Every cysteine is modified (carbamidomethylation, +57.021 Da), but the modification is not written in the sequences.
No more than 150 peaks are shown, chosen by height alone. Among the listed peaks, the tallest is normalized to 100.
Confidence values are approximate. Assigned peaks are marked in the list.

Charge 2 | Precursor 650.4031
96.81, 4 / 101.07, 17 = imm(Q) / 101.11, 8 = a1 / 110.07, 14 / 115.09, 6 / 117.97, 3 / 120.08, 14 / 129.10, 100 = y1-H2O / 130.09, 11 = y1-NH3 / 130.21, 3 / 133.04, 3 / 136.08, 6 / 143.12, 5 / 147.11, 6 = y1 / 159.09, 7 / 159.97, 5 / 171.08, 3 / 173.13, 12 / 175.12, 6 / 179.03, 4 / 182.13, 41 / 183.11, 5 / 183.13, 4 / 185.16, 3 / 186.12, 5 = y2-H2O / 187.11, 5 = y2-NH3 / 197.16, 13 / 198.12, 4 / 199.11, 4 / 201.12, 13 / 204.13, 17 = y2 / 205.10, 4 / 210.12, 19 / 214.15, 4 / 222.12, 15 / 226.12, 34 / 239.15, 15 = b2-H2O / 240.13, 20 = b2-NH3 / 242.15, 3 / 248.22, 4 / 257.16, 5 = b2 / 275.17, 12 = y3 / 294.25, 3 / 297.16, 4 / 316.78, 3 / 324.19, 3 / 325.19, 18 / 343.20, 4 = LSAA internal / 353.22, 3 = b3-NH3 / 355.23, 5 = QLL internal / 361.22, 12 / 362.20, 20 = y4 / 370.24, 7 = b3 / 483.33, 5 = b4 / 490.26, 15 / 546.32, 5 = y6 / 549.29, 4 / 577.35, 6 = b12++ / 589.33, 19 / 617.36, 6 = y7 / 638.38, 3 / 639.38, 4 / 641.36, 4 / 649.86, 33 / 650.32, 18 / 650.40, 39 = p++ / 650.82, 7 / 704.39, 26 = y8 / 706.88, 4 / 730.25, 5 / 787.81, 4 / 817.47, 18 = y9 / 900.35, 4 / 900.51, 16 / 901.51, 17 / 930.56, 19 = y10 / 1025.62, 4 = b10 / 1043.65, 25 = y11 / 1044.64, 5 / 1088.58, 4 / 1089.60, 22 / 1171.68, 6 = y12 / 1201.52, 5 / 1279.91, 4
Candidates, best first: {"KQLLLSAALSAGK": "high"}
Error: -0.4 ppm | Explained intensity: 45% | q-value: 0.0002 | Source protein: Chitinase-3-like protein 1 (CHI3L1, P36222) | Species: Homo sapiens | Precursor neutral mass: 1298.792 Da | Stretches of unproven order: A8-L9

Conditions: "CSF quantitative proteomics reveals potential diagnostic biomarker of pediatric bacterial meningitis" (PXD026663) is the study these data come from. In terms of species, the sample is from Homo sapiens. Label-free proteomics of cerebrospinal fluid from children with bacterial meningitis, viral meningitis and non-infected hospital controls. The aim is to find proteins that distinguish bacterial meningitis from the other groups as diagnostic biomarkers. CSF 50 ul, RapigestSF denaturation, DTT reduction, IAM alkylation, overnight trypsin digestion, desalting; nanoLC (EASY-nLC 1000) Q Exactive Plus, 120 min gradient, DDA HCD. Sample details: material: cerebrospinal fluid. Digested with trypsin. Multiply charged fragments may be listed at their singly charged m/z, since the data were charge-deconvoluted.